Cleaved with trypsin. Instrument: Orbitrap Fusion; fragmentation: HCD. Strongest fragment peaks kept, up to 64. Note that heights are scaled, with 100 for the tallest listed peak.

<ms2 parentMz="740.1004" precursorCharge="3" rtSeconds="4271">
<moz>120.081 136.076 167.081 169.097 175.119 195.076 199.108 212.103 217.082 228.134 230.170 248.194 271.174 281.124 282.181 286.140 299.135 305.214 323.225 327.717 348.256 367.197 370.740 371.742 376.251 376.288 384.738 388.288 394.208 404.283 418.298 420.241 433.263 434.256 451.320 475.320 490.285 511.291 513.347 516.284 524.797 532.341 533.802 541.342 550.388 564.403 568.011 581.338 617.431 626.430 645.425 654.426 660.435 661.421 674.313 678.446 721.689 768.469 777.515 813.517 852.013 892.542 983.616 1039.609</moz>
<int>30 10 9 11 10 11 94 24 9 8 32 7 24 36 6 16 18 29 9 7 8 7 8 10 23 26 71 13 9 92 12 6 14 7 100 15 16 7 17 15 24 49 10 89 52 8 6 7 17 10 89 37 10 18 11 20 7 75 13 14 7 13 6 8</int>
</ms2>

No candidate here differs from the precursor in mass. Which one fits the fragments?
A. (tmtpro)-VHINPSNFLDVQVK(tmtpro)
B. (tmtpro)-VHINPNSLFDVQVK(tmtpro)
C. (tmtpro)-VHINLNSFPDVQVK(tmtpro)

Best fit: B
Matched b and y fragment ions: 14 for A, 16 for B and 12 for C.

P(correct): 0.99
Assigned peaks: immonium F (120.08), internal NP (212.10), internal IN (228.13), b2²⁺ (271.17), internal PNS-H2O (281.12), internal PNS (299.14), intact tag (305.21), b3²⁺ (327.72), a1 (376.29), b4²⁺ (384.74), b1 (404.28), b5²⁺ (433.26), y1 (451.32), b6²⁺ (490.29), a2 (513.35), b7-H2O²⁺ (524.80), b7²⁺ (533.80), b2 (541.34), y2 (550.39), b8-H2O²⁺ (581.34), a3 (626.43), b3 (654.43), y3-H2O (660.44), y3-NH3 (661.42), internal PNSLFD (674.31), y3 (678.45), b4 (768.47), y4 (777.52), y5 (892.54), y6 (1039.61)